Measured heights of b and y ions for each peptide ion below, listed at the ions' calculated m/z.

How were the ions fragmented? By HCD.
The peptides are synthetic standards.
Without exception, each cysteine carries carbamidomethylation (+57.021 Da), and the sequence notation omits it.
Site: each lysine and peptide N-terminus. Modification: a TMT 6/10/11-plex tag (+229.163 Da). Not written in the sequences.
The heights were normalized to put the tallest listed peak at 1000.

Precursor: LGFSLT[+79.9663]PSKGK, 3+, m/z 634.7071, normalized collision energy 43
{343.254, 610} b1
{376.276, 220} y1
{395.781, 80} y3 2+
{400.276, 400} b2
{433.297, 310} y2
{439.297, 60} y4 2+
{487.824, 1000} y5 2+
{547.344, 290} b3
{634.376, 570} b4
{634.873, 90} y7 2+
{747.460, 120} b5
{790.555, 30} y3
{877.587, 50} y4
{974.640, 100} y5

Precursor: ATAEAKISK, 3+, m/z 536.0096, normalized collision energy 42
{301.207, 770} b1
{376.276, 1000} y1
{402.255, 400} b2
{463.308, 850} y2
{467.328, 120} y4 2+
{473.292, 270} b3
{502.847, 420} y5 2+
{515.818, 630} b6 2+
{567.368, 130} y6 2+
{572.361, 220} b7 2+
{576.392, 690} y3
{602.335, 620} b4
{602.887, 390} y7 2+
{653.411, 610} y8 2+
{673.372, 270} b5

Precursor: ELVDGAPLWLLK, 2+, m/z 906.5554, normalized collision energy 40
{359.213, 1000} b1
{376.276, 690} y1
{472.297, 740} b2
{489.360, 470} y2
{571.365, 320} b3
{602.444, 330} y3
{686.392, 760} b4
{743.414, 570} b5
{788.523, 220} y4
{814.451, 730} b6
{901.607, 40} y5
{911.504, 100} b7
{998.660, 270} y6
{1024.588, 230} b8
{1069.697, 30} y7
{1126.719, 90} y8
{1210.667, 50} b9
{1241.745, 30} y9
{1323.751, 30} b10
{1340.814, 10} y10
{1436.835, 10} b11

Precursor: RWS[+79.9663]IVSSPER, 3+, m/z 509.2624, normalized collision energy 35
{175.119, 1000} y1
{193.639, 140} b1 2+
{201.111, 40} y3 2+
{286.679, 70} b2 2+
{370.178, 90} b3 2+
{386.271, 80} b1
{401.214, 160} y3
{488.246, 160} y4
{572.351, 20} b2
{575.278, 590} y5
{674.347, 280} y6
{676.334, 50} b9 2+
{787.431, 170} y7

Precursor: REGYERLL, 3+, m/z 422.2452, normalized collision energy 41
{132.102, 370} y1
{193.639, 450} b1 2+
{245.186, 120} y2
{258.161, 180} b2 2+
{286.671, 230} b3 2+
{368.203, 390} b4 2+
{386.271, 70} b1
{401.287, 420} y3
{432.724, 1000} b5 2+
{510.775, 40} b6 2+
{515.314, 30} b2
{530.330, 720} y4
{572.335, 60} b3
{693.393, 190} y5
{735.399, 30} b4
{750.414, 240} y6
{864.441, 140} b5
{879.457, 90} y7

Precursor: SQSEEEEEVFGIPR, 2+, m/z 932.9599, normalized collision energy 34
{175.119, 284} y1
{272.172, 1000} y2
{317.202, 691} b1
{385.256, 136} y3
{442.277, 333} y4
{445.261, 506} b2
{532.293, 247} b3
{589.346, 271} y5
{661.335, 420} b4
{688.414, 506} y6
{790.378, 383} b5
{817.457, 296} y7
{919.421, 370} b6
{946.499, 222} y8
{1048.463, 271} b7
{1075.542, 173} y9
{1177.506, 469} b8
{1204.584, 136} y10
{1276.574, 198} b9
{1333.627, 62} y11
{1420.659, 111} y12
{1423.643, 49} b10
{1480.664, 111} b11
{1548.718, 49} y13
{1593.748, 12} b12